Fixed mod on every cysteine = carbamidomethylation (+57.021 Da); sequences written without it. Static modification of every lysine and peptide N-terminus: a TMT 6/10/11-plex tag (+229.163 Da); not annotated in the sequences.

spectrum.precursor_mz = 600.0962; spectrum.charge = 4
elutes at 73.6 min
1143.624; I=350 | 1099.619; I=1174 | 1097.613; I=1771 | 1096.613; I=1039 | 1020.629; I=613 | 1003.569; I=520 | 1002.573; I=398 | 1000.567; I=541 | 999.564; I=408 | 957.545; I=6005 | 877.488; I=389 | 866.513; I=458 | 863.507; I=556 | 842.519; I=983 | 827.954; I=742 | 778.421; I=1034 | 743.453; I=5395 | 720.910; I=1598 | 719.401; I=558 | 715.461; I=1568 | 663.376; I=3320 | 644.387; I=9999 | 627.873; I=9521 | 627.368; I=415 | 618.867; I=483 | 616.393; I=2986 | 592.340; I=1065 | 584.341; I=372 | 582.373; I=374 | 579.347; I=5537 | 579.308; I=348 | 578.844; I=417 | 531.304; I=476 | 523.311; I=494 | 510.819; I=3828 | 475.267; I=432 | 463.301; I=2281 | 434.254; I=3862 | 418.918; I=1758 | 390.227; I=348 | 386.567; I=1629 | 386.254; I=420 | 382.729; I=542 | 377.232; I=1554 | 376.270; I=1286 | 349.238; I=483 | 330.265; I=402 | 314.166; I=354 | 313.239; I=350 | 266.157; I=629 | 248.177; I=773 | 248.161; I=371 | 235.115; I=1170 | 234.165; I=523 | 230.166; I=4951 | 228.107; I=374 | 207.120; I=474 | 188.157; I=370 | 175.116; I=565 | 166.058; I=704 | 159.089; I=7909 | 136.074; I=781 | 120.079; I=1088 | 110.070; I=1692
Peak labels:
y1 +K 376.270
y2 +S 463.301
y3 +E 592.340
y4 +A 663.376
y5 +K 1020.629
y5++ 510.819
y6++ +H 579.347
y6+++ 386.567
y7++ +P 627.873
y7+++ 418.918
y8++ +W 720.910
y9++ +D 778.421
y10++ +V 827.954
y11++ +V 877.488
b1 +F 377.232
b2 +G 434.254
b3 +P 531.304
b4 +L 644.387
b5 +V 743.453
b6 +V 842.519
b7 +D 957.545
b8 +W 1143.624
y7-H2O++ 618.867
a1 349.238
a4 616.393
a5 715.461
internal-PH-CO 207.120
internal-PH 235.115
internal-VVD 314.166
imm. H 110.070
imm. F 120.079
imm. W 159.089
cleaved tag 230.166
ID: FGPLVVDWPHKAESK
Match confidence: almost certain, 99%
Calculated monoisotopic mass: 2396.3825 Da | Bonds covered: 14 of 14 | Stretches of unproven order: none

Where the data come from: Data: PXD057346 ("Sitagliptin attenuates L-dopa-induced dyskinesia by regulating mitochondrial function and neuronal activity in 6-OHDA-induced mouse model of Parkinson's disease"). The material is from Mus musculus. Digestion enzyme: trypsin. Peptides were fragmented with HCD and the spectra were recorded on Orbitrap Exploris 240.